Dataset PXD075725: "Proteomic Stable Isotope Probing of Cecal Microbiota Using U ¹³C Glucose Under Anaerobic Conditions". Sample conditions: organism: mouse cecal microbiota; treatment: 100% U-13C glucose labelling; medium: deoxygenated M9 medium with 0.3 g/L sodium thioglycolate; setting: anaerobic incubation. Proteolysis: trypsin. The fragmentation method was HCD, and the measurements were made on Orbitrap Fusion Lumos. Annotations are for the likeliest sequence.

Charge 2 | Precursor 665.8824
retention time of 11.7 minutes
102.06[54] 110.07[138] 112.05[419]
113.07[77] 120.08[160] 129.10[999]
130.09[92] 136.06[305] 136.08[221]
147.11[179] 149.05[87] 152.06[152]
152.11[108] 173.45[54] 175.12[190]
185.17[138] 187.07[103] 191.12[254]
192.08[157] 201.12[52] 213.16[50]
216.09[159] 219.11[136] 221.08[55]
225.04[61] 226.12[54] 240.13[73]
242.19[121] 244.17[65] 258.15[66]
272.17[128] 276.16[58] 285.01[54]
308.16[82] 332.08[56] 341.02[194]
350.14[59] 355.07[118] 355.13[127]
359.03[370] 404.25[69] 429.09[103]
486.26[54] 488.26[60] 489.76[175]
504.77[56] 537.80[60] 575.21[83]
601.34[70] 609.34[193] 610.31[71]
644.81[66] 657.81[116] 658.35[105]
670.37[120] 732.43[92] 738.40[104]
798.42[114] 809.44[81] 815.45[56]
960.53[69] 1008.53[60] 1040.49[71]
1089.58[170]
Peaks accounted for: y1 +K 147.11 | y2 +E 276.16 | y3 +K 404.25 | y6 +SQI 732.43 | y8 +DI 960.53 | y9 +E 1089.58 | y10++ +K 609.34 | b2 +IK 242.19 | b4 +ED 486.26 | y1-H2O 129.10 | y1-NH3 130.09 | y2-H2O 258.15 | immonium E 102.06
Candidates, best first:
1) IKEDISQIKEK, highly likely
Modifications: none; Chemical formula: C58H103N15O20; Share of listed intensity explained: 27%; Bond coverage: 8 of 10; Observed mass: 1329.750 Da; Order not fixed by the main ion series: S6-I8